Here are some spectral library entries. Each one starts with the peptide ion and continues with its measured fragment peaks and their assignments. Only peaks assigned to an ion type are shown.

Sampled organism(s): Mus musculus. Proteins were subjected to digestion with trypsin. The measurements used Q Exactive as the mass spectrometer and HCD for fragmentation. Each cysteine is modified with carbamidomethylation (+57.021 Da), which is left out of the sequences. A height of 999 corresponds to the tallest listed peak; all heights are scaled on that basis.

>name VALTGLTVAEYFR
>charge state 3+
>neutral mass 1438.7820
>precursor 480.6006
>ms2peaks
mz 102.055; RelativeIntensity 55; ann imm. E
mz 120.081; RelativeIntensity 134; ann imm. F
mz 136.075; RelativeIntensity 143; ann imm. Y
mz 143.117; RelativeIntensity 255; ann a2+
mz 157.133; RelativeIntensity 50; ann int. AL-CO
mz 158.092; RelativeIntensity 76; ann y1-NH3+
mz 159.076; RelativeIntensity 32; ann int. TG
mz 171.112; RelativeIntensity 231; ann b2+
mz 173.092; RelativeIntensity 107; ann int. AE-CO
mz 173.128; RelativeIntensity 132; ann int. TV-CO
mz 175.118; RelativeIntensity 268; ann y1+
mz 185.128; RelativeIntensity 32; ann int. AL
mz 187.143; RelativeIntensity 41; ann int. LT-CO
mz 197.128; RelativeIntensity 41; ann int. LT-H2O
mz 201.086; RelativeIntensity 100; ann int. AE
mz 201.122; RelativeIntensity 40; ann int. TV
mz 215.138; RelativeIntensity 75; ann int. LT
mz 254.149; RelativeIntensity 139; ann int. LTG-H2O
mz 265.118; RelativeIntensity 30; ann int. EY-CO
mz 272.160; RelativeIntensity 117; ann int. LTG
mz 284.196; RelativeIntensity 43; ann b3+
mz 293.113; RelativeIntensity 29; ann int. EY
mz 305.160; RelativeIntensity 187; ann y2-NH3+
mz 322.187; RelativeIntensity 129; ann y2+
mz 343.197; RelativeIntensity 63; ann int. ALTG
mz 364.150; RelativeIntensity 51; ann int. AEY
mz 367.233; RelativeIntensity 34; ann b4-H2O+
mz 385.244; RelativeIntensity 53; ann b4+
mz 414.270; RelativeIntensity 52; ann a5+
mz 424.254; RelativeIntensity 70; ann b5-H2O+
mz 442.265; RelativeIntensity 104; ann b5+
mz 468.223; RelativeIntensity 75; ann y3-NH3+
mz 485.250; RelativeIntensity 494; ann y3+
mz 537.339; RelativeIntensity 41; ann b6-H2O+
mz 555.351; RelativeIntensity 30; ann b6+
mz 596.283; RelativeIntensity 51; ann y4-H2O+
mz 614.292; RelativeIntensity 457; ann y4+
mz 638.386; RelativeIntensity 97; ann b7-H2O+
mz 656.396; RelativeIntensity 31; ann b7+
mz 685.329; RelativeIntensity 999; ann y5+
mz 784.397; RelativeIntensity 236; ann y6+
mz 885.446; RelativeIntensity 122; ann y7+
mz 1037.541; RelativeIntensity 33; ann y9-H2O+
mz 1055.549; RelativeIntensity 50; ann y9+
Estimated probability: 0.99

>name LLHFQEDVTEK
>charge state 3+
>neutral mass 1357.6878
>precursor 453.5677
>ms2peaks
mz 101.071; RelativeIntensity 125; ann imm. Q
mz 102.055; RelativeIntensity 292; ann imm. E
mz 110.071; RelativeIntensity 999; ann imm. H
mz 120.080; RelativeIntensity 554; ann imm. F
mz 129.102; RelativeIntensity 677; ann y1-H2O+
mz 130.086; RelativeIntensity 496; ann y1-NH3+
mz 147.112; RelativeIntensity 717; ann y1+
mz 199.180; RelativeIntensity 176; ann a2+
mz 258.144; RelativeIntensity 227; ann y2-H2O+
mz 276.154; RelativeIntensity 156; ann y2+
mz 364.233; RelativeIntensity 309; ann b3+
mz 377.202; RelativeIntensity 444; ann y3+
mz 398.217; RelativeIntensity 109; ann int. LHF
mz 458.258; RelativeIntensity 95; ann y4-H2O+
mz 476.270; RelativeIntensity 183; ann y4+
mz 566.765; RelativeIntensity 110; ann y9++
mz 591.300; RelativeIntensity 151; ann y5+
mz 720.337; RelativeIntensity 75; ann y6+
mz 995.467; RelativeIntensity 123; ann y8+
Estimated probability: 0.99

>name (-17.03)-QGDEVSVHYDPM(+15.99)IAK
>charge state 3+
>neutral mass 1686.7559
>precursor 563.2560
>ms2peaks
mz 129.102; RelativeIntensity 663; ann y1-H2O+
mz 130.086; RelativeIntensity 417; ann y1-NH3+
mz 136.075; RelativeIntensity 408; ann imm. Y
mz 141.065; RelativeIntensity 162; ann a2+
mz 147.112; RelativeIntensity 486; ann y1+
mz 169.060; RelativeIntensity 446; ann b2+
mz 201.122; RelativeIntensity 253; ann y2-NH3+
mz 218.149; RelativeIntensity 484; ann y2+
mz 284.087; RelativeIntensity 873; ann b3+
mz 306.154; RelativeIntensity 298; ann int. SVH-H2O
mz 324.166; RelativeIntensity 533; ann int. SVH
mz 331.233; RelativeIntensity 173; ann y3+
mz 385.134; RelativeIntensity 164; ann a4+
mz 395.119; RelativeIntensity 353; ann b4-H2O+
mz 413.129; RelativeIntensity 440; ann b4+
mz 416.154; RelativeIntensity 422; ann int. HYD
mz 463.739; RelativeIntensity 555; ann y8-CH4SO++
mz 495.738; RelativeIntensity 919; ann y8++
mz 511.322; RelativeIntensity 716; ann y5-CH4SO+
mz 556.788; RelativeIntensity 238; ann y10-CH4SO++
mz 575.321; RelativeIntensity 999; ann y5+
mz 588.788; RelativeIntensity 577; ann y10++
mz 606.321; RelativeIntensity 156; ann y11-CH4SO++
mz 638.324; RelativeIntensity 200; ann y11++
mz 690.346; RelativeIntensity 211; ann y6+
mz 693.837; RelativeIntensity 153; ann y12-H2O++
mz 789.412; RelativeIntensity 297; ann y7-CH4SO+
mz 853.410; RelativeIntensity 513; ann y7+
mz 926.469; RelativeIntensity 162; ann y8-CH4SO+
mz 990.465; RelativeIntensity 182; ann y8+
Estimated probability: 0.99